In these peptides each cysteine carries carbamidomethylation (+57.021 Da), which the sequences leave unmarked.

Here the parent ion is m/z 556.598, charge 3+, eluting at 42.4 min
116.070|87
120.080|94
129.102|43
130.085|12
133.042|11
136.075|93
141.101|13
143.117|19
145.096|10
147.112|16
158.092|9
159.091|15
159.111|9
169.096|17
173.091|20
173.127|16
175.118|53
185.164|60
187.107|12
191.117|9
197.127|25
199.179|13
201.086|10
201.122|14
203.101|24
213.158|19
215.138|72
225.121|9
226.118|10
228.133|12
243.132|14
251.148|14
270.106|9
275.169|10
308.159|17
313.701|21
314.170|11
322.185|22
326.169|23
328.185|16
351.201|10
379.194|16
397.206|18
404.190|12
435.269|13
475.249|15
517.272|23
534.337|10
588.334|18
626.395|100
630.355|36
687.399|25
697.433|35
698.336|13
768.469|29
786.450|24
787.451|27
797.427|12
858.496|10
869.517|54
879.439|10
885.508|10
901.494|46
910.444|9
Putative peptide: KMHEIAEAFTSGYSP
P(correct): 90%
Modified residues: none; Share of listed intensity explained: 23%; Bonds covered: 4 of 14; Measured neutral mass: 1666.772 Da; Residues the ladder does not order: K1-H3, E4-A8, F9-Y13
Fragment assignments: y1+ = 116.070, imm F = 120.080, imm Y = 136.075, y2+ = 203.101, EIA internal = 314.170, b3-H2O+ = 379.194, b3+ = 397.206, b8+ = 910.444
Further peaks fit a co-eluting peptide: IHAIVCNAGVLLNDR/3 at m/z 555.64, with y1+ = 175.118, b2+ = 251.148, b3+ = 322.185, y3+ = 404.190, b4+ = 435.269, y4+ = 517.272, b5+ = 534.337, y5+ = 630.355, y7+ = 786.450

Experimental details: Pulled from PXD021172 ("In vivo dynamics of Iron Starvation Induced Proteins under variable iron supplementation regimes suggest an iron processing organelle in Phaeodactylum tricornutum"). The origin of the sample is Phaeodactylum tricornutum. Proteolysis: trypsin. Instrument for these spectra: Q Exactive Plus.